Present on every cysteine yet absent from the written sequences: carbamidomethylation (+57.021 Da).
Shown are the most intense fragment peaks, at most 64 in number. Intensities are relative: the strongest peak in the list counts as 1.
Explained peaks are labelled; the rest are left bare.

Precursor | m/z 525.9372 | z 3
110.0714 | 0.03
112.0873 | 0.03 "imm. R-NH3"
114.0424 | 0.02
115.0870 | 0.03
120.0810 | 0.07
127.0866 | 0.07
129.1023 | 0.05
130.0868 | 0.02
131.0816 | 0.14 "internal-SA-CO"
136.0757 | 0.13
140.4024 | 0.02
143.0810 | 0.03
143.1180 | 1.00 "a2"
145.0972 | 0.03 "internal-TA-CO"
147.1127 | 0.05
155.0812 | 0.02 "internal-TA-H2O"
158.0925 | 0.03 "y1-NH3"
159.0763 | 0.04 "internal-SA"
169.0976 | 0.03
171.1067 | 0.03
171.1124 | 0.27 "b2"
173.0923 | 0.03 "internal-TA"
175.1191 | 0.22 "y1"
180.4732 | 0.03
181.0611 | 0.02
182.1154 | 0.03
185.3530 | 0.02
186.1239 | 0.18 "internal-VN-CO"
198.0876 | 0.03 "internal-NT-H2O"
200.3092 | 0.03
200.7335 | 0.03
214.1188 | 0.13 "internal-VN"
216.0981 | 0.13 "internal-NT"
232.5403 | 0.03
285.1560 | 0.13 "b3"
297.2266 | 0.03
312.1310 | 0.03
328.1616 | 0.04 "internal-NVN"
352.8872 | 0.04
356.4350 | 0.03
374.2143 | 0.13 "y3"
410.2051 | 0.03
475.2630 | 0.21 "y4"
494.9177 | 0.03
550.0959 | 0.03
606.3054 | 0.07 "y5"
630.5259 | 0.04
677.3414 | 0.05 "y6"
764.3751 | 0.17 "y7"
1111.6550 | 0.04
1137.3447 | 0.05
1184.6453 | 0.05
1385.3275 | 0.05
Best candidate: AVNVNTNVSAMTAQR
Conf.: 99%
Modified residues: none
Elemental formula: C63H110N22O23S
Mass error: +4.0 ppm
Intensity explained: 72%
Backbone bonds with an ion: 8 of 14
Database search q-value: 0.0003
Neutral mass: 1574.790 Da
Residues the ladder does not order: A1-V2, V4-V8, A13-Q14

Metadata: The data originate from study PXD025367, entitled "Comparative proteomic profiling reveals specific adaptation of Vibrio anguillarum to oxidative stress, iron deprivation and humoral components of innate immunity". Taxonomy: Vibrio anguillarum. The digesting enzyme was trypsin. The fragmentation method was HCD, and the measurements were made on Q Exactive.